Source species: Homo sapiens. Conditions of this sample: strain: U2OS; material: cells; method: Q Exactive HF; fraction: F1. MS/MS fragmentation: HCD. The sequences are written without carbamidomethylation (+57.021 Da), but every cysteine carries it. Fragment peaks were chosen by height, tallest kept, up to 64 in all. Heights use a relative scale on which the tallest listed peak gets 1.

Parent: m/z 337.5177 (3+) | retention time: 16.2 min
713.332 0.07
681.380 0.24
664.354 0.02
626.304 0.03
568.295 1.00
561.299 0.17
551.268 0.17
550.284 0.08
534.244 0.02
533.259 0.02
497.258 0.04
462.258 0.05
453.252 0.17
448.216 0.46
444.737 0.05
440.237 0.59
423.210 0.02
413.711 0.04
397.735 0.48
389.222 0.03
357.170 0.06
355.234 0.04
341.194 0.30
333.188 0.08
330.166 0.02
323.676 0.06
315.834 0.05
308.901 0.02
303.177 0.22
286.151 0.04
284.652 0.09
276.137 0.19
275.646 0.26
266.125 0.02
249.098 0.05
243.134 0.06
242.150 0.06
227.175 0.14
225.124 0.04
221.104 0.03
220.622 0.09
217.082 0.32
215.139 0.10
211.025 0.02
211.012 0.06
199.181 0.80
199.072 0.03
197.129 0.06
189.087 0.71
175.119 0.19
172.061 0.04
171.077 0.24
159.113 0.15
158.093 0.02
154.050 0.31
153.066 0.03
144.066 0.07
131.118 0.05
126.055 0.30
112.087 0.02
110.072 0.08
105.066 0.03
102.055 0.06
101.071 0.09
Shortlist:
1) SELIQHQR, almost certain
Modifications: none; Molecular formula: C42H71N15O14; Mass error: +0.8 ppm; Share of listed intensity explained: 70%; Residues whose order the peaks leave open: none
Assignments: 101.071 (Imm-Q), 102.055 (Imm-E), 110.072 (Imm-H), 112.087 (Imm-R-NH3), 158.093 (y_1-NH3), 175.119 (y_1), 189.087 (a_2), 199.072 (b_2-H2O), 199.181 (internal LI-CO), 215.139 (internal EL-CO), 217.082 (b_2), 220.622 (y_3(2+)), 225.124 (internal EL-H2O), 227.175 (internal LI), 242.150 (internal IQ), 243.134 (internal EL), 266.125 (internal QH), 276.137 (y_4-NH3(2+)), 284.652 (y_4(2+)), 286.151 (y_2-NH3), 303.177 (y_2), 330.166 (b_3), 341.194 (y_5(2+)), 355.234 (internal LIQ), 389.222 (y_6-NH3(2+)), 397.735 (y_6(2+)), 423.210 (y_3-NH3), 440.237 (y_3), 453.252 (y_7-H2O(2+)), 462.258 (y_7(2+)), 550.284 (y_4-H2O), 551.268 (y_4-NH3), 568.295 (y_4), 664.354 (y_5-NH3), 681.380 (y_5)